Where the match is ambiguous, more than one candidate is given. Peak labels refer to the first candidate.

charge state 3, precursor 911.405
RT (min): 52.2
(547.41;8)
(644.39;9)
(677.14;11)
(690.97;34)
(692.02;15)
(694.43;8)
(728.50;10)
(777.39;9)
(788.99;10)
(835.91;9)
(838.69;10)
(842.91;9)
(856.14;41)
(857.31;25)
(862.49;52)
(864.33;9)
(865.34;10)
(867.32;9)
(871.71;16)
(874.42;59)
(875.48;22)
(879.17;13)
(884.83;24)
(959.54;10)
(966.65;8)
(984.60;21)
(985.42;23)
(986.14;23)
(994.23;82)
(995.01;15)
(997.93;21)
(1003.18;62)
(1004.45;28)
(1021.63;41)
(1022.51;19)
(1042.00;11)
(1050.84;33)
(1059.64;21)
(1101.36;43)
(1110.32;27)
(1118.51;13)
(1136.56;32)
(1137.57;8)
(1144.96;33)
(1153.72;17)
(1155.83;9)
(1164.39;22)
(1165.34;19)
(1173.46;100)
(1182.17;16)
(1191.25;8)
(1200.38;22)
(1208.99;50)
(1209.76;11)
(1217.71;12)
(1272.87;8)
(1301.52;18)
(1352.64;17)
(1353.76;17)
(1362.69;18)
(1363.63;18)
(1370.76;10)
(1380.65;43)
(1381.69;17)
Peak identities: nothing assigned
Proposed peptides: not identified
Observed mass: 2731.193 Da

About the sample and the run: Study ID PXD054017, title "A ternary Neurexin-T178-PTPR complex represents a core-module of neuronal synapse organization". The study covers Mus musculus and Rattus norvegicus. Conditions of this sample: material: brain membrane fraction; treatment: affinity purification with anti-TAFA1; method: Orbitrap Elite, CID top10. Enzyme used for proteolysis: trypsin. MS/MS fragmentation: CID. Expect fragment mass errors of up to 0.5 m/z.